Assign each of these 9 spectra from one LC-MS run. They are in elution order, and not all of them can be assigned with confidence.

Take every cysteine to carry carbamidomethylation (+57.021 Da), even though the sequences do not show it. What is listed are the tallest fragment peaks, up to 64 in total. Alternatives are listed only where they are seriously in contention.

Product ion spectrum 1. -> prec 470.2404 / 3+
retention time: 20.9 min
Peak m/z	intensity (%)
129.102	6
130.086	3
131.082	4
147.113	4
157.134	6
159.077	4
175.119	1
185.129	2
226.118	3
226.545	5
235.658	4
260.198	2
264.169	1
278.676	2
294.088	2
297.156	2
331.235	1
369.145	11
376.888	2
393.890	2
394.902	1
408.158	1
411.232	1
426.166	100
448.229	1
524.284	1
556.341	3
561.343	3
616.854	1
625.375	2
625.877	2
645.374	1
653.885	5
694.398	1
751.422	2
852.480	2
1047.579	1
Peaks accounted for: none made
Sequence: unidentified
Precursor neutral mass: 1407.699 Da

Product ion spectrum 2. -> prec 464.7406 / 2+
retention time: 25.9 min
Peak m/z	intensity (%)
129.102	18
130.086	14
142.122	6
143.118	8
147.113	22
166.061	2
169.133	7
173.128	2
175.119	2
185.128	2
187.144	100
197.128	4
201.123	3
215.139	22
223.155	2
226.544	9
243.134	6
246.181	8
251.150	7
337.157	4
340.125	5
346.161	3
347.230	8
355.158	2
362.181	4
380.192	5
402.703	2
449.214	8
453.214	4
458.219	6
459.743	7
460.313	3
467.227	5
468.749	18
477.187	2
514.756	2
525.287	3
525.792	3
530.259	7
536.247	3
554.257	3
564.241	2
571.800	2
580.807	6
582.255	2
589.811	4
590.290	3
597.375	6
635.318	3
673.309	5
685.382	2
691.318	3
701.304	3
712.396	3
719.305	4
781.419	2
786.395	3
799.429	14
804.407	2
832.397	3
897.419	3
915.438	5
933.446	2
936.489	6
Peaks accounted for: [(147.113, "y(1)+ +K"), (246.181, "y(2)+ +V"), (251.150, "b(2)+ +IH"), (380.192, "b(3)+ +E"), (467.227, "b(4)+ +S"), (554.257, "b(5)+ +S"), (129.102, "y(1)-H2O+"), (130.086, "y(1)-NH3+"), (362.181, "b(3)-H2O+"), (449.214, "b(4)-H2O+"), (536.247, "b(5)-H2O+"), (223.155, "a(2)+")]
Sequence: IHESSEVK
ID confidence: very likely, 85%
Other contenders: nothing close
Monoisotopic mass: 927.4662 Da | Bonds covered: 6 of 7 | Precursor neutral mass: 927.467 Da
Probably mixed in: TIELHSDHLTVK, charge 3, m/z 464.92; its peaks: b(2)+ 215.139, y(3)+ 347.230, y(4)+ 460.313, y(5)+ 597.375, y(6)+ 712.396, y(7)+ 799.429, b(8)+ 933.446, y(8)+ 936.489

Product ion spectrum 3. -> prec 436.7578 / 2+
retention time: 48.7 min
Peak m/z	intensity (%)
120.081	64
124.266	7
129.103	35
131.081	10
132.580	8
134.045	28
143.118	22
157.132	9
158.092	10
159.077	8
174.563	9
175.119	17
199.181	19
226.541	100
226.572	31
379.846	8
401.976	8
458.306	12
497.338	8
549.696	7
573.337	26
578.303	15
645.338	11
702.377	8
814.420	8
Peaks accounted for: none made
Sequence: no reliable match
Precursor neutral mass: 871.501 Da

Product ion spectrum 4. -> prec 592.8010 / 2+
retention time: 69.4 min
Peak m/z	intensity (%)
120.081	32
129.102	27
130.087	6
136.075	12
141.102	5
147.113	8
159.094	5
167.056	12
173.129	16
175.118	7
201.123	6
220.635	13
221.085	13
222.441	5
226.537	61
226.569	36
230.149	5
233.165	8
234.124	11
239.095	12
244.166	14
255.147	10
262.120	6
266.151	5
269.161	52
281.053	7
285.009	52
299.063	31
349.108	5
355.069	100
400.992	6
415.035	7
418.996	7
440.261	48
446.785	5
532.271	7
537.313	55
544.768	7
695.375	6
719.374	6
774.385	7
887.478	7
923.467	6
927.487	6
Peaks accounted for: [(147.113, "y(1)+ +K"), (695.375, "y(7)+"), (923.467, "y(9)+ +DL"), (262.120, "b(2)+ +NF"), (129.102, "y(1)-H2O+"), (130.087, "y(1)-NH3+"), (234.124, "a(2)+"), (120.081, "immonium F")]
Sequence: NFDLGFGVTSK
ID confidence: long shot, 35%
Other contenders: nothing close
Precursor neutral mass: 1183.587 Da

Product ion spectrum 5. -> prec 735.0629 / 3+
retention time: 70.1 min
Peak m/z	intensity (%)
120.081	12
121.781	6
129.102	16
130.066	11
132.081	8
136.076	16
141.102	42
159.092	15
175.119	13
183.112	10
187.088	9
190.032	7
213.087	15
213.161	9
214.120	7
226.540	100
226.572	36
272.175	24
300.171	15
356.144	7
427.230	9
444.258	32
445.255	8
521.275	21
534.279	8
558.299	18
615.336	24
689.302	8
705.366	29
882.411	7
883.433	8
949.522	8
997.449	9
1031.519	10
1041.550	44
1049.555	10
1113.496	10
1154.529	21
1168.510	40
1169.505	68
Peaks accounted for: none made
Sequence: unidentified
Precursor neutral mass: 2202.167 Da

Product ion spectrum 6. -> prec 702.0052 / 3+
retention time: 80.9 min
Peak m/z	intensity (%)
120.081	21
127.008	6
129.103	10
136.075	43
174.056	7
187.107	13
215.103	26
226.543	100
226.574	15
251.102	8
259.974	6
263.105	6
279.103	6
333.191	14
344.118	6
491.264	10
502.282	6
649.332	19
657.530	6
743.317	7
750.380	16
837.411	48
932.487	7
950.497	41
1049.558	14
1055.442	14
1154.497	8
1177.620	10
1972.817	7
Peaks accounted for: none made
Sequence: no confident match
Precursor neutral mass: 2102.994 Da

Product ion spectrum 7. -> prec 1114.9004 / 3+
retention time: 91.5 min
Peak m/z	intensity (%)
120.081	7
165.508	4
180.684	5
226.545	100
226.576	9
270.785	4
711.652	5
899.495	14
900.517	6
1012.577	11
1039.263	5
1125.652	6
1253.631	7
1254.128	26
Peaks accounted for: [(899.495, "y(8)+"), (1012.577, "y(9)+ +L"), (1125.652, "y(10)+ +I"), (1253.631, "y(23)++"), (120.081, "immonium F")]
Sequence: FYNSVLLPTNVVDTDDTEGHILPENISIAR
ID confidence: toss-up, 60%
Other contenders: nothing close
Precursor neutral mass: 3341.679 Da

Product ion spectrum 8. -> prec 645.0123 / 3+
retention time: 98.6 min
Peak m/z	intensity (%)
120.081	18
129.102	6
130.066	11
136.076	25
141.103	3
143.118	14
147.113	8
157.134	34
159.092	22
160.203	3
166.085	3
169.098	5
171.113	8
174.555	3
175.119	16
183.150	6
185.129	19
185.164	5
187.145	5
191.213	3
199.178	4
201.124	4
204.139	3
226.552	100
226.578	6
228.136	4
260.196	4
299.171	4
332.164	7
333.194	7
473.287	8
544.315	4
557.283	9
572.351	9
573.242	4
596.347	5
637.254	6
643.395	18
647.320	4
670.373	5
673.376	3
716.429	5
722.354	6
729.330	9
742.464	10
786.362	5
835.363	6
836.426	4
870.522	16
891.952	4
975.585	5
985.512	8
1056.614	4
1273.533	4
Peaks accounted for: [(147.113, "y(1)+ +K"), (333.194, "y(2)+ +W"), (557.283, "y(4)+ +SH"), (670.373, "y(5)+ +I"), (985.512, "y(8)+ +TDV"), (544.315, "b(5)+"), (129.102, "y(1)-H2O+"), (183.150, "a(2)+"), (136.076, "immonium Y"), (159.092, "immonium W")]
Sequence: IPAYVQYLTDVISHWK
ID confidence: very likely, 90%
Other contenders: nothing close
Monoisotopic mass: 1932.0145 Da | Bonds covered: 6 of 15 | Precursor neutral mass: 1932.015 Da

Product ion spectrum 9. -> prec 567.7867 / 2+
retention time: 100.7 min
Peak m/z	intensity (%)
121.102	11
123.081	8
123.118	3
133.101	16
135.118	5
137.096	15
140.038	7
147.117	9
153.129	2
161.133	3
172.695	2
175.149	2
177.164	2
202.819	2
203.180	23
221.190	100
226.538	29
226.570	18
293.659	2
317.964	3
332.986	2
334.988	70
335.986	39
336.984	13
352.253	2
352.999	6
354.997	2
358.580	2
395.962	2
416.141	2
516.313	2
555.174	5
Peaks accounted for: none made
Sequence: unassigned
Precursor neutral mass: 1133.559 Da

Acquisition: Organism of origin: Fomitopsis pinicola. Cleaved with trypsin. Instrument used: Orbitrap Exploris 480.